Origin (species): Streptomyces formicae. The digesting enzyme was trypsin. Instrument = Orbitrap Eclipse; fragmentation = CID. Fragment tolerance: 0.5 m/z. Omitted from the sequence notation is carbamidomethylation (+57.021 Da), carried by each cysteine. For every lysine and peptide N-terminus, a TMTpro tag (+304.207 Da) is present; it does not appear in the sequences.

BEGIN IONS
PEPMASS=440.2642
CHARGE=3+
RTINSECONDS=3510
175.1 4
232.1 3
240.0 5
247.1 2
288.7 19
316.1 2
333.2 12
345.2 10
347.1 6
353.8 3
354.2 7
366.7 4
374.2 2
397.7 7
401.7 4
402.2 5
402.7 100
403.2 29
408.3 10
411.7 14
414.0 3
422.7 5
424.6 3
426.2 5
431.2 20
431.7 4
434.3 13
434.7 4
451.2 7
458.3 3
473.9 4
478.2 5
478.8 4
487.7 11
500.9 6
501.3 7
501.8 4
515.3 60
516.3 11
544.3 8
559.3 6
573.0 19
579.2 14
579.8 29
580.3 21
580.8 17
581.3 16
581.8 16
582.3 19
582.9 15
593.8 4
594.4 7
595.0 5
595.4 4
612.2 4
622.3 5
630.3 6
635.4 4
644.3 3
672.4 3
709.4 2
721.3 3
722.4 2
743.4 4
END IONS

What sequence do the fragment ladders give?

Taking the precursor at m/z 440.2642 with its charge of 3+, we get a neutral mass of 1317.771 Da.

y series, read from the C-terminus, starting from water plus a proton (19.018):
y1 175.1: +156.1 = R
y2 232.1: +57.0 = G
y3 345.2: +113.1 = L/I
y4 458.3: +113.1 = L/I
y5 515.3: +57.0 = G
y6 630.3: +115.0 = D
y7 743.4: +113.1 = L/I
Last y -> MH+ (whole peptide): 575.4 = possibly D + R, after taking off the terminal +304.21

So far the sequence reads [575.4]LDGLLGR, with masses in place of the unread parts. Any L could be I.

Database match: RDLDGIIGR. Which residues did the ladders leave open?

(tmtpro)-RD accounts for the 575.4 gap (calc. 575.335).
Calculated mass 1317.769 Da; observed 1317.771 Da.

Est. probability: 99%
Labelled peaks: y1 175.1, y2 232.1, b2++ 288.7, y3 345.2, b4++ 402.7, b5++ 431.2, precursor-H2O+++ 434.3, y4 458.3, b6++ 487.7, y5 515.3, y5 13C 516.3, b7++ 544.3, b8++ 573.0, y6 630.3, y7 743.4